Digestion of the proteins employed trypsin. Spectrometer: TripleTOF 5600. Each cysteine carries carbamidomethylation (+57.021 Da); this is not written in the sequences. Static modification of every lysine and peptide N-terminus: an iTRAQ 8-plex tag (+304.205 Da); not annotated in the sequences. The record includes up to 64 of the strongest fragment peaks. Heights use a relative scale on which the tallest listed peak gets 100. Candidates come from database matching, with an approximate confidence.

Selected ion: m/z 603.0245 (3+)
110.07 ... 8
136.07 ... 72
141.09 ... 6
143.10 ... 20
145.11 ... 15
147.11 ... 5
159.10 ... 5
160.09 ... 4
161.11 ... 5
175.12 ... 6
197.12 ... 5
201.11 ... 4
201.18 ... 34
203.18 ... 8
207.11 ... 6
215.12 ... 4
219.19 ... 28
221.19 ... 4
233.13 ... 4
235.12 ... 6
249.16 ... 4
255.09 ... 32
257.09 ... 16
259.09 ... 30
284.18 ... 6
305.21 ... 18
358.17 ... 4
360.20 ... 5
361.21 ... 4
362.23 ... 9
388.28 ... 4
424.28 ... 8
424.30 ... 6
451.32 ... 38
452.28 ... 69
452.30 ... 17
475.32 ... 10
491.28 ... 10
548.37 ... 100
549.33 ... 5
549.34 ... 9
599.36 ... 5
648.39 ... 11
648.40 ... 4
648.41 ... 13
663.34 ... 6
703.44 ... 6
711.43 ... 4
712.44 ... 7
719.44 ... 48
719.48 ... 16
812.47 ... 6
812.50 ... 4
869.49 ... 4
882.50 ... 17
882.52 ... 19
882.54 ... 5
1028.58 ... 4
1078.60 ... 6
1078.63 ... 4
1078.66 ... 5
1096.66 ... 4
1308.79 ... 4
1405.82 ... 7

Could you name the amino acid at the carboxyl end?
Lysine, symbol K.

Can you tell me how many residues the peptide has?
The peptide has 10 residues.

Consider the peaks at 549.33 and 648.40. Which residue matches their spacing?
The gap equals 99.07 and corresponds to valine (V), which has a residue mass of 99.07.

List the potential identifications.
FPVAYITYPK (confident)

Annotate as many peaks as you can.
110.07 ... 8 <unassigned>
136.07 ... 72 <Imm-Y>
141.09 ... 6 <unassigned>
143.10 ... 20 <unassigned>
145.11 ... 15 <unassigned>
147.11 ... 5 <unassigned>
159.10 ... 5 <unassigned>
160.09 ... 4 <unassigned>
161.11 ... 5 <unassigned>
175.12 ... 6 <unassigned>
197.12 ... 5 <unassigned>
201.11 ... 4 <unassigned>
201.18 ... 34 <unassigned>
203.18 ... 8 <unassigned>
207.11 ... 6 <unassigned>
215.12 ... 4 <unassigned>
219.19 ... 28 <unassigned>
221.19 ... 4 <unassigned>
233.13 ... 4 <unassigned>
235.12 ... 6 <unassigned>
249.16 ... 4 <unassigned>
255.09 ... 32 <unassigned>
257.09 ... 16 <unassigned>
259.09 ... 30 <unassigned>
284.18 ... 6 <unassigned>
305.21 ... 18 <unassigned>
358.17 ... 4 <unassigned>
360.20 ... 5 <unassigned>
361.21 ... 4 <unassigned>
362.23 ... 9 <unassigned>
388.28 ... 4 <unassigned>
424.28 ... 8 <a1>
424.30 ... 6 <unassigned>
451.32 ... 38 <y1>
452.28 ... 69 <b1>
452.30 ... 17 <unassigned>
475.32 ... 10 <unassigned>
491.28 ... 10 <unassigned>
548.37 ... 100 <y2>
549.33 ... 5 <b2>
549.34 ... 9 <unassigned>
599.36 ... 5 <unassigned>
648.39 ... 11 <unassigned>
648.40 ... 4 <b3>
648.41 ... 13 <unassigned>
663.34 ... 6 <unassigned>
703.44 ... 6 <unassigned>
711.43 ... 4 <y3>
712.44 ... 7 <unassigned>
719.44 ... 48 <b4>
719.48 ... 16 <unassigned>
812.47 ... 6 <y4>
812.50 ... 4 <unassigned>
869.49 ... 4 <unassigned>
882.50 ... 17 <b5>
882.52 ... 19 <unassigned>
882.54 ... 5 <unassigned>
1028.58 ... 4 <unassigned>
1078.60 ... 6 <unassigned>
1078.63 ... 4 <b7-H2O>
1078.66 ... 5 <unassigned>
1096.66 ... 4 <unassigned>
1308.79 ... 4 <unassigned>
1405.82 ... 7 <unassigned>

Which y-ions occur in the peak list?
y1, y2, y3 and y4.

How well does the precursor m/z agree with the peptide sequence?
The calculated m/z comes out at 603.0253, for an error of -1.4 ppm.

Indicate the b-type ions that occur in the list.
b1, b2, b3, b4 and b5.

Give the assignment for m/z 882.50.
m/z 882.50, ion b5, the first 5 residues (FPVAY), charge 1+.